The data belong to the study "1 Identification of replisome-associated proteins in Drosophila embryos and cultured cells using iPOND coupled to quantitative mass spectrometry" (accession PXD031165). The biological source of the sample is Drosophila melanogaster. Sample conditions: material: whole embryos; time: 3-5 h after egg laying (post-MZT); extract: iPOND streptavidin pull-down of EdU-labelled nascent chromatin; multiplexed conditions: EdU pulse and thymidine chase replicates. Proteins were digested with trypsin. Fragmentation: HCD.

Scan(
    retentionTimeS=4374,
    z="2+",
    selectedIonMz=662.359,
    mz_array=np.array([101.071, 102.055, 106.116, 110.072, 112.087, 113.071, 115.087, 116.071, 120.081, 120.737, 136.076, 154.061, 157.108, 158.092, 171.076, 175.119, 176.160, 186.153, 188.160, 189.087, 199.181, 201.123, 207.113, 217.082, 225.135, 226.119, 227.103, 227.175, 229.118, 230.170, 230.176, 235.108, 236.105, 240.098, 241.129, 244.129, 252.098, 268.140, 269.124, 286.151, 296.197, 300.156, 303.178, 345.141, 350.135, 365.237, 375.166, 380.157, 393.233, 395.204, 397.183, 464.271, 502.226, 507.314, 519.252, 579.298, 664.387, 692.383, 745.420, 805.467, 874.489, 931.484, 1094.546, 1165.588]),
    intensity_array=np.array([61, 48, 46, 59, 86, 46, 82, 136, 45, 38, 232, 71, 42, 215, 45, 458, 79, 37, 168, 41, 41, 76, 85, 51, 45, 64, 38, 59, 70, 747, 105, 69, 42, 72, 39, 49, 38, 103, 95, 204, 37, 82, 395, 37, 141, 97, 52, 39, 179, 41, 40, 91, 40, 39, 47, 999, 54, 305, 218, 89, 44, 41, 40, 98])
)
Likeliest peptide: [+229.1629]-YADLLSEQR
Match probability: 0.99
Monoisotopic mass: 1322.7033 Da; Share of listed intensity explained: 70%; Backbone bonds with an ion: 7 of 8; Protein's organism: Drosophila melanogaster; Measured neutral mass: 1322.703 Da
Explained peaks:
- Imm-Q, 101.071
- Imm-E, 102.055
- Imm-R-NH3, 112.087
- Imm-Y, 136.076
- y_1-H2O, 157.108
- y_1-NH3, 158.092
- y_1, 175.119
- internal SE-CO, 189.087
- internal LL-CO, 199.181
- internal LS, 201.123
- internal SE, 217.082
- internal LL, 227.175
- internal DL, 229.118
- tag ion, 230.170
- y_2-NH3, 286.151
- internal ADL, 300.156
- y_2, 303.178
- internal SEQ, 345.141
- a_1, 365.237
- b_1, 393.233
- b_2, 464.271
- y_4-NH3, 502.226
- y_4, 519.252
- b_3, 579.298
- a_4, 664.387
- b_4, 692.383
- y_6, 745.420
- b_5, 805.467
- b_6-H2O, 874.489
- y_8, 931.484